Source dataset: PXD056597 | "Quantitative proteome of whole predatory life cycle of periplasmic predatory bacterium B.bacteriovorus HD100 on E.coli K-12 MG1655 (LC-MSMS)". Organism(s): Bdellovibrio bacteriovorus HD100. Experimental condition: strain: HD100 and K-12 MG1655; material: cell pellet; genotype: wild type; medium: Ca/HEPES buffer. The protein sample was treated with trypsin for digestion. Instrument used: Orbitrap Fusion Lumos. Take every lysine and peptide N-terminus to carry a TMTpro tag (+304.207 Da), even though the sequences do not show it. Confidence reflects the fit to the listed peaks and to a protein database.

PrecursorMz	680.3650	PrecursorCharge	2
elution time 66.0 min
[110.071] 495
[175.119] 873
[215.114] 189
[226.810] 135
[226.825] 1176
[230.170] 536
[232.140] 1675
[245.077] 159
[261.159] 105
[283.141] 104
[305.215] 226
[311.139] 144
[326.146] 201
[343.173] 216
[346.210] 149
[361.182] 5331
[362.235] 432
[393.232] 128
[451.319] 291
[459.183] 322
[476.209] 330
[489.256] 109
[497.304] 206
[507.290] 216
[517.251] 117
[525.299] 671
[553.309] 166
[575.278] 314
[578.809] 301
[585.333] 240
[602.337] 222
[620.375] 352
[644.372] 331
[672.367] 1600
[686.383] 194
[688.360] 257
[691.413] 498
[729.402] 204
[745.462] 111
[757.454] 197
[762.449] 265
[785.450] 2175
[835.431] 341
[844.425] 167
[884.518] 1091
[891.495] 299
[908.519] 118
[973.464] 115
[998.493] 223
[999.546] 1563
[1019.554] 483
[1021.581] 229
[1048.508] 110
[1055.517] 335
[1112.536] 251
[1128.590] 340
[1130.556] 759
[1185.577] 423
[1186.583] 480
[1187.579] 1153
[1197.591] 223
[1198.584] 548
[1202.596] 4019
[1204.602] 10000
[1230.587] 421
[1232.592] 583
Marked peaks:
m/z 175.119: y1
m/z 232.140: y2
m/z 361.182: y3
m/z 476.209: y4
m/z 575.278: y5
m/z 688.360: y6
m/z 835.431: y7
m/z 998.493: y8
m/z 362.235: b1
m/z 525.299: b2
m/z 672.367: b3
m/z 785.450: b4
m/z 884.518: b5
m/z 999.546: b6
m/z 1128.590: b7
m/z 215.114: y2-NH3
m/z 343.173: y3-H2O
m/z 459.183: y4-NH3
m/z 507.290: b2-H2O
m/z 497.304: a2
m/z 644.372: a3
m/z 757.454: a4
m/z 245.077: internal-DE
m/z 261.159: internal-FL
m/z 311.139: internal-YF
m/z 305.215: cleaved tag
Putative peptide: GYFLVDEGR - 0.99
Chemical formula: C56[13C]7H95N13[15N]2O18 | Monoisotopic mass: 1358.7155 Da | Bond coverage: 8 of 8 | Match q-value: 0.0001 | Neutral mass: 1358.715 Da | Order not shown by the fragments: none
Looks chimeric with: AMLAAEQHVVTPALER/3 at m/z 680.71, with y5 585.333, b3 620.375, y6 686.383, b4 691.413, b5 762.449, b6 891.495, b7 1019.554, y9 1021.581